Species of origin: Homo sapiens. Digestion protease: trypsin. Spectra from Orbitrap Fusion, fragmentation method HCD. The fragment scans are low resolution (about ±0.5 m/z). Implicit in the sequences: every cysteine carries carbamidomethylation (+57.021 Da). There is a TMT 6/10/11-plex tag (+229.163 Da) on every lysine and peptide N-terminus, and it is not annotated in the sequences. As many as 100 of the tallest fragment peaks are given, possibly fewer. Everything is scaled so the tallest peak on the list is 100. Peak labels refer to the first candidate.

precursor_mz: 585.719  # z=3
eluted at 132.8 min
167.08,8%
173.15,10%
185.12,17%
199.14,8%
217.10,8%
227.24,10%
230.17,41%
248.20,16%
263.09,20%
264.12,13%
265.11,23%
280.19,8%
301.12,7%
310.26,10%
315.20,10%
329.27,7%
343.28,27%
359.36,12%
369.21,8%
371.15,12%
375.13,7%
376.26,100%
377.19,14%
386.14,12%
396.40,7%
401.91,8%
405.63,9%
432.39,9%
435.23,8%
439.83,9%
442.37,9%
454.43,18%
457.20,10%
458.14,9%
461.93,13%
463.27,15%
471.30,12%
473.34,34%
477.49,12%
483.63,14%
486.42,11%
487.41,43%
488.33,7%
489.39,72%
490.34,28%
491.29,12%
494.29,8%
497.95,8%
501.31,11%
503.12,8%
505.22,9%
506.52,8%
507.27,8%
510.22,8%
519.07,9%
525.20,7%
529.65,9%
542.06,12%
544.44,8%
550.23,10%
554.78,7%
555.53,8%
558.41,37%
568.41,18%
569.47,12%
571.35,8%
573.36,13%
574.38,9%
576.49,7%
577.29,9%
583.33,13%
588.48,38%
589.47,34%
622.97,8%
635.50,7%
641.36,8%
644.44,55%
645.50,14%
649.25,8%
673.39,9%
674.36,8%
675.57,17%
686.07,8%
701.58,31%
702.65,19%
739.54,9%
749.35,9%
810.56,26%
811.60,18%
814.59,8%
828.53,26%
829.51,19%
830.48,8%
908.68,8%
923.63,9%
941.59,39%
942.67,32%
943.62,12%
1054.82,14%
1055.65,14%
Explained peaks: 376.26 y1 +K | 489.39 y2 +L | 588.48 y3 +V | 701.58 y4 +L | 814.59 y5 +L | 573.36 b3 +ETL | 644.44 b4 +A | 828.53 b6 +PS | 941.59 b7 +L | 923.63 b7-H2O | 471.30 b7++ or y2-H2O | 377.19 y1 13C | 490.34 y2 13C | 645.50 b4 13C
Ranked matches:
#1 ETLAPSLLLVLK, near certain
Explained intensity: 29%; Cleavages seen: 8 of 11; Protein match: Inositol hexakisphosphate and diphosphoinositol-pentakisphosphate kinase 1 (PPIP5K1, Q6PFW1); Protein positions: 511-522; Precursor neutral mass: 1754.135 Da; Order not shown by the fragments: E1-L3, P5-S6